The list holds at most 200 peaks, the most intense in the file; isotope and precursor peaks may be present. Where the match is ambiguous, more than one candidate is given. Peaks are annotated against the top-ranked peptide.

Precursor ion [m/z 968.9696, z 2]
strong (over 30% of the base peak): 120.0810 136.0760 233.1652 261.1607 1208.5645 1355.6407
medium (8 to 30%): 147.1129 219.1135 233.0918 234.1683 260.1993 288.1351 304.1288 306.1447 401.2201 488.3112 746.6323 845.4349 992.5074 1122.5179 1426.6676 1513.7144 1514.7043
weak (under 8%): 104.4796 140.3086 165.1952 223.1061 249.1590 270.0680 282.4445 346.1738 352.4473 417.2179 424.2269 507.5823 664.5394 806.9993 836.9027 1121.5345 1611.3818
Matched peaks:
- a2, 233.1652
- imm(F), 120.0810
- b2, 261.1607
- imm(Y), 136.0760
- y11, 1355.6407
- y10, 1208.5645
- y1, 147.1129
- y12, 1426.6676
- a2 isotope, 234.1683
- y4, 488.3112
- y2, 260.1993
- internal-SAF-H2O, 288.1351
- y8, 992.5074
- internal-SAF, 306.1447
- y13, 1513.7144
- y7, 845.4349
- internal-AF, 219.1135
- y9, 1121.5345
- b3, 424.2269
First choice: FLYSAFSEFNNEDIIK
Chance of being right: 99%
Modifications: none | Error: -0.4 ppm | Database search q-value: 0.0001 | Source protein: Uncharacterized protein YtfP (ytfP, Q795R8) | Protein positions: 71-86 | Species: Bacillus subtilis

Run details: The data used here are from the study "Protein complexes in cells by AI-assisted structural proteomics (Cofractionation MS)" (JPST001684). The sample under study is from Bacillus subtilis subsp. subtilis str. 168. Sample conditions: strain: 168. The protein sample was treated with trypsin for digestion. Spectra from Q Exactive.